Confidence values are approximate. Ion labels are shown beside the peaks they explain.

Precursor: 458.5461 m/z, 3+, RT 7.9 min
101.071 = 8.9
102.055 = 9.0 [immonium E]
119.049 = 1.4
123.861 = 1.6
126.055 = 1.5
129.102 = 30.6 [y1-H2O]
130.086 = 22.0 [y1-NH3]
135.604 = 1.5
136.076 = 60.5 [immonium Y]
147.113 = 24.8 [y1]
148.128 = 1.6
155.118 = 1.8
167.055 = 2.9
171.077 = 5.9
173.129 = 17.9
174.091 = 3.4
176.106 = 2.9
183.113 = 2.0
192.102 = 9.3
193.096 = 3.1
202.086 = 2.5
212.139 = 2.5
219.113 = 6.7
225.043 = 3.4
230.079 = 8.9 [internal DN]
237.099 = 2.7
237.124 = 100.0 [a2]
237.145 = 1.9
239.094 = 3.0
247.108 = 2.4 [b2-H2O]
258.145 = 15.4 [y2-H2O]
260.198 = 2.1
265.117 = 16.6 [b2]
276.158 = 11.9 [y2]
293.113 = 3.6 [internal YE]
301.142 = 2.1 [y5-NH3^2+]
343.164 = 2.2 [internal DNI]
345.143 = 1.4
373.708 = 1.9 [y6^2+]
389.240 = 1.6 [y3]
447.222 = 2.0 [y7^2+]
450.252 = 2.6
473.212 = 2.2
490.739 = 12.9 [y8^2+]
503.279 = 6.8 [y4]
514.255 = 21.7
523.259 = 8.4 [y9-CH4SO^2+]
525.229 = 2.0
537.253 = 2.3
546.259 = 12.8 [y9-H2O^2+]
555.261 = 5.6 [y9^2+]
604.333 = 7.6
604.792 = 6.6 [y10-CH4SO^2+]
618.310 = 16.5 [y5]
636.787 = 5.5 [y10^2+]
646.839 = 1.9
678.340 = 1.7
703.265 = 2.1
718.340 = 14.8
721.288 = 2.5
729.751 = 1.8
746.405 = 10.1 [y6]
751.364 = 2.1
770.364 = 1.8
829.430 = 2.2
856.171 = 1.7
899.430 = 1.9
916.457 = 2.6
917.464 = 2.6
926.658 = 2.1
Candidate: TYESM[Oxidation]KDNIEK
Match probability: 0.99
Other contenders: none close
Formula: C57H92N14O23S
Theoretical neutral mass: 1372.6180 Da
Bonds covered: 10 of 10
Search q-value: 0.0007
Protein match: Membrane protein (CD630_00300, Q18CB5)
Species: Clostridioides difficile
Observed mass: 1372.616 Da
Stretches of unproven order: none

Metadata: The sample was obtained from Clostridioides difficile 630. Sample details: strain: 630Δerm; genotype: wild type; material: cells; medium: brain heart infusion; treatment: none (control, before nisin); time: 0 min; extract: membrane fraction; method: Q Exactive, top10 DDA. Proteolytic enzyme: trypsin. The data were collected using HCD fragmentation.